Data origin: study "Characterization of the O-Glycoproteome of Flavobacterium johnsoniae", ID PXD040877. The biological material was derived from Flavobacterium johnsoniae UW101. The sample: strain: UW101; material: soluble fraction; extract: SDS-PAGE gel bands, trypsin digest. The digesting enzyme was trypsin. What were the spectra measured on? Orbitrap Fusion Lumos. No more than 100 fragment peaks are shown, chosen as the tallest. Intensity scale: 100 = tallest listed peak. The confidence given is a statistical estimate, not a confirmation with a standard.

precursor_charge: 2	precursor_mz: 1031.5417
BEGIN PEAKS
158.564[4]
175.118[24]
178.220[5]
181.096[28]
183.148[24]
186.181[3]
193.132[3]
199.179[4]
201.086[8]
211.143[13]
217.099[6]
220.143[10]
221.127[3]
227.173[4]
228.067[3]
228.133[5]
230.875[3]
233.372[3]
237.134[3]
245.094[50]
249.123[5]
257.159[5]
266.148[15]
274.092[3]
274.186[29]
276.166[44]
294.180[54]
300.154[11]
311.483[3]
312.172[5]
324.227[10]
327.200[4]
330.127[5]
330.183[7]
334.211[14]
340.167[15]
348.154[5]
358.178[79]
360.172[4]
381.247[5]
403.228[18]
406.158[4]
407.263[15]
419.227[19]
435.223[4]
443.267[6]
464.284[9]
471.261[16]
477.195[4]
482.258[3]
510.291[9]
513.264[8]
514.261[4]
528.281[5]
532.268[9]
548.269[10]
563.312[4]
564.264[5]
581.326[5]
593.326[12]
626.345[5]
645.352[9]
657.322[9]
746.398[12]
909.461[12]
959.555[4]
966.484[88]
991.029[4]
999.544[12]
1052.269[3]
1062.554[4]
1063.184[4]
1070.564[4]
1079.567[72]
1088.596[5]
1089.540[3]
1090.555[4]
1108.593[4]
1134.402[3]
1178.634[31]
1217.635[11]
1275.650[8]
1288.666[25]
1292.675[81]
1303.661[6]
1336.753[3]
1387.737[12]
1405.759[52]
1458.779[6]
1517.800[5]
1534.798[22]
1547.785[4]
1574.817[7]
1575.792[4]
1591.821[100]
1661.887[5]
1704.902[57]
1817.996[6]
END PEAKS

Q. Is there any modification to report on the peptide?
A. Yes. To report: oxidation on M1.

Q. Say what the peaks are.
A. 175.118 -> y1, 274.186 -> y2, 403.228 -> y3, 532.268 -> y4, 645.352 -> y5, 746.398 -> y6, 909.461 -> y7, 966.484 -> y8, 1079.567 -> y9, 1178.634 -> y10, 1292.675 -> y11, 1405.759 -> y12, 1534.798 -> y13, 1591.821 -> y14, 1704.902 -> y15, 1817.996 -> y16, 245.094 -> b2, 358.178 -> b3, 471.261 -> b4, 528.281 -> b5, 657.322 -> b6, 257.159 -> y2-17, 514.261 -> y4-18, 1275.650 -> y11-17, 1387.737 -> y12-18, 181.096 -> b2-64, 294.180 -> b3-64, 340.167 -> b3-18, 407.263 -> b4-64, 464.284 -> b5-64, 593.326 -> b6-64, 217.099 -> a2, 330.183 -> a3, 443.267 -> a4, 999.544 -> p-64(2+), 183.148 -> int PI-28, 199.179 -> int IL-28, 211.143 -> int PI, 227.173 -> int IL, 228.133 -> int IN, 300.154 -> int LGE, 324.227 -> int PIL, 327.200 -> int INV, 381.247 -> int PILG, 435.223 -> int IGYT, 510.291 -> int PILGE

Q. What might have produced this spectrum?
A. M[Oxidation]PILGEINVIGYTLEEVR [99%]

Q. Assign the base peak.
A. Ion y14 is the peak at m/z 1591.821: the last 14 residues (GEINVIGYTLEEVR), charge 1+.